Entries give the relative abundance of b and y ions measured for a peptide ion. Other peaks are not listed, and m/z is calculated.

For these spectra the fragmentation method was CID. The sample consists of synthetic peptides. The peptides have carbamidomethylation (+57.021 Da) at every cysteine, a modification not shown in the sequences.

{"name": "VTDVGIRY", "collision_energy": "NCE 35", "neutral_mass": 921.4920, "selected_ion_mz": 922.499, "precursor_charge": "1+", "ions": {"472.240": [10, "b(5)"], "508.288": [30, "y(4)"], "585.324": [20, "b(6)"], "607.356": [999, "y(5)"], "722.383": [40, "y(6)"], "741.425": [160, "b(7)"]}}

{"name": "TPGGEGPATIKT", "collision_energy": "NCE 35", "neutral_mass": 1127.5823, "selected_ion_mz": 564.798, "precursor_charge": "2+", "ions": {"199.108": [80, "b(2)"], "248.160": [250, "y(2)"], "256.129": [20, "b(3)"], "313.151": [40, "b(4)"], "344.205": [20, "y(7)(2+)"], "361.245": [170, "y(3)"], "408.727": [20, "y(8)(2+)"], "437.237": [30, "y(9)(2+)"], "442.193": [230, "b(5)"], "462.292": [140, "y(4)"], "465.748": [120, "y(10)(2+)"], "499.215": [100, "b(6)"], "505.269": [150, "b(11)(2+)"], "514.275": [999, "y(11)(2+)"], "533.329": [320, "y(5)"], "596.267": [10, "b(7)"], "630.382": [150, "y(6)"], "667.305": [140, "b(8)"], "687.404": [370, "y(7)"], "768.352": [360, "b(9)"], "816.446": [110, "y(8)"], "873.468": [110, "y(9)"], "881.436": [859, "b(10)"], "930.489": [390, "y(10)"], "1009.531": [70, "b(11)"], "1027.542": [20, "y(11)"]}}

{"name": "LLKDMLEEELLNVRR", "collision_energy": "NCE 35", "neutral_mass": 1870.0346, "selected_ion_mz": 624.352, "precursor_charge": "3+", "ions": {"227.175": [30, "b(2)"], "385.753": [30, "y(6)(2+)"], "450.275": [20, "y(7)(2+)"], "470.297": [20, "b(4)"], "514.796": [30, "y(8)(2+)"], "551.278": [20, "b(9)(2+)"], "579.317": [70, "y(9)(2+)"], "601.338": [30, "b(5)"], "635.859": [30, "y(10)(2+)"], "701.380": [270, "y(11)(2+)"], "714.422": [10, "b(6)"], "758.893": [719, "y(12)(2+)"], "770.500": [10, "y(6)"], "822.941": [999, "y(13)(2+)"], "843.464": [10, "b(7)"], "848.969": [30, "b(14)(2+)"], "879.483": [120, "y(14)(2+)"], "1101.550": [10, "b(9)"]}}

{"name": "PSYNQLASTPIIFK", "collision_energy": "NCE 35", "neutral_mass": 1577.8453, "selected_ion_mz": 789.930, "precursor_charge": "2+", "ions": {"294.181": [410, "y(2)"], "348.155": [50, "b(3)"], "403.245": [50, "y(7)(2+)"], "407.265": [330, "y(3)"], "438.763": [30, "y(8)(2+)"], "462.198": [110, "b(4)"], "495.305": [10, "y(9)(2+)"], "520.349": [50, "y(4)"], "559.334": [50, "y(10)(2+)"], "590.257": [110, "b(5)"], "616.356": [50, "y(11)(2+)"], "617.402": [999, "y(5)"], "697.888": [50, "y(12)(2+)"], "703.341": [90, "b(6)"], "718.450": [70, "y(6)"], "741.404": [180, "y(13)(2+)"], "774.378": [100, "b(7)"], "805.482": [70, "y(7)"], "861.410": [40, "b(8)"], "876.519": [110, "y(8)"], "962.458": [200, "b(9)"], "989.603": [30, "y(9)"], "1059.510": [60, "b(10)"], "1172.595": [310, "b(11)"], "1285.679": [300, "b(12)"], "1432.747": [90, "b(13)"]}}